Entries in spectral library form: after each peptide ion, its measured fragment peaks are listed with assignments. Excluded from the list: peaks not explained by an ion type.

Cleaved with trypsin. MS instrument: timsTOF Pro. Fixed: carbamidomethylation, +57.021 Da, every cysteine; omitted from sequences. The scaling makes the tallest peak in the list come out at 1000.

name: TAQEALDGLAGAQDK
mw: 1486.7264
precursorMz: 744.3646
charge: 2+
         m/z       Height   assignment
     413.161          257       b4-NH3
     430.192          171           b4
     461.228          126           y4
     501.229          237           b5
     518.244          144           y5
     589.288          284           y6
     649.826          220  y13-NH3(2+)
     735.854          413    p-NH3(2+)
     759.404         1000           y8
     874.420          715           y9
     987.508          997          y10
    1010.467          116      b11-NH3
    1058.532          452          y11
    1187.572          362          y12
Conf.: 99%